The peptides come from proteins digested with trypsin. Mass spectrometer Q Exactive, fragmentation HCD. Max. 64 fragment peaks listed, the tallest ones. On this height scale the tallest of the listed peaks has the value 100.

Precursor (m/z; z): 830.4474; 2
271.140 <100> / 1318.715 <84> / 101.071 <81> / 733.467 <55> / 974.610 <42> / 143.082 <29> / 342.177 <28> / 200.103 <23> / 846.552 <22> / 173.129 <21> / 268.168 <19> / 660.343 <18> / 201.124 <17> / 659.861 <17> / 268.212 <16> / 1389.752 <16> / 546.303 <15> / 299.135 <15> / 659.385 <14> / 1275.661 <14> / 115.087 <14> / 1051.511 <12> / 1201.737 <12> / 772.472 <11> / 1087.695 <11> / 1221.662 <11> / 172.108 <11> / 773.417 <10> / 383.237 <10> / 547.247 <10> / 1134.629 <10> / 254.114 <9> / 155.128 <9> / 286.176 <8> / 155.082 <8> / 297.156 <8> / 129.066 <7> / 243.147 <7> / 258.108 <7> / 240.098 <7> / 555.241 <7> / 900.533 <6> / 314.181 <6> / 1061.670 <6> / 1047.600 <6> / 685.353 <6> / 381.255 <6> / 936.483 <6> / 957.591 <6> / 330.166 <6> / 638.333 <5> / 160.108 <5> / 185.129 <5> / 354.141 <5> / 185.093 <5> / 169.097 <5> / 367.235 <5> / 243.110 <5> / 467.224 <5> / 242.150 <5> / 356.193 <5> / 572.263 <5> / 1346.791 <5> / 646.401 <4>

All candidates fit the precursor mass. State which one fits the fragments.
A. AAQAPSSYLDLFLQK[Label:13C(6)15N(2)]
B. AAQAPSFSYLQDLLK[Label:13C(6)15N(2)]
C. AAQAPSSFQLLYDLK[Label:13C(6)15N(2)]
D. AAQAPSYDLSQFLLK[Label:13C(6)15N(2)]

Pick C, AAQAPSSFQLLYDLK[Label:13C(6)15N(2)].

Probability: 99%
Peak annotations: 101.071 -> immonium Q | 115.087 -> a2 | 143.082 -> b2 | 155.128 -> y1 | 169.097 -> internal AP | 172.108 -> internal AQ-28 | 185.093 -> internal PS | 200.103 -> internal AQ | 242.150 -> internal QL | 243.147 -> a3 | 254.114 -> b3-17 | 268.212 -> y2 | 271.140 -> b3 | 297.156 -> internal QAP | 314.181 -> a4 | 342.177 -> b4 | 383.237 -> y3 | 546.303 -> y4 | 659.385 -> y5 | 659.861 -> y11^2+ | 772.472 -> y6 | 900.533 -> y7 | 1047.600 -> y8 | 1134.629 -> y9 | 1221.662 -> y10 | 1318.715 -> y11 | 1389.752 -> y12